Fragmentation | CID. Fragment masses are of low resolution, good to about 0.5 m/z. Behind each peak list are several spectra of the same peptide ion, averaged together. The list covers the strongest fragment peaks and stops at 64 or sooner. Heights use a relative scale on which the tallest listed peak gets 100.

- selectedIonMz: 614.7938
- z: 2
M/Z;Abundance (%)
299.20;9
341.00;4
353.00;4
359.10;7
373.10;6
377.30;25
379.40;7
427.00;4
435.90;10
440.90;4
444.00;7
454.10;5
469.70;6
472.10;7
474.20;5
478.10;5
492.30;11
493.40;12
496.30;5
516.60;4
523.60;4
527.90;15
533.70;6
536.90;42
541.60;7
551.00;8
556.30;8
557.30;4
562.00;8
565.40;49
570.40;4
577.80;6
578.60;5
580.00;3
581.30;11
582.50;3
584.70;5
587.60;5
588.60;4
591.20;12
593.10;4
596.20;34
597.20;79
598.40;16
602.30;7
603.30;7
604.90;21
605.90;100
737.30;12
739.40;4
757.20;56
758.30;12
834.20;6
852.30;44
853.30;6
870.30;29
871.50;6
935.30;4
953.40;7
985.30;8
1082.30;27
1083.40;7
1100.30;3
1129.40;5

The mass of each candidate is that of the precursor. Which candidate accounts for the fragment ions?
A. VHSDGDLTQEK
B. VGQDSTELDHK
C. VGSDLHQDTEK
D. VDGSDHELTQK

Final answer: C, VGSDLHQDTEK. Matched b and y ions stand at 6 for A, 6 for B, 19 for C and 11 for D.

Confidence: very high
Ions assigned:
* 341.00 = b4-H2O
* 377.30 = y3
* 435.90 = y7²⁺
* 454.10 = b5-H2O
* 472.10 = b5
* 474.20 = y4-H2O
* 492.30 = y4
* 493.40 = y8²⁺
* 527.90 = y9-H2O²⁺
* 536.90 = y9²⁺
* 565.40 = y10²⁺
* 581.30 = a6
* 591.20 = b6-H2O
* 602.30 = y5-H2O
* 605.90 = precursor-H2O²⁺
* 737.30 = b7
* 757.20 = y6
* 758.30 = y6+i
* 834.20 = b8-H2O
* 852.30 = b8
* 870.30 = y7
* 935.30 = b9-H2O
* 953.40 = b9
* 985.30 = y8
* 1082.30 = b10
* 1083.40 = b10+i
* 1129.40 = y10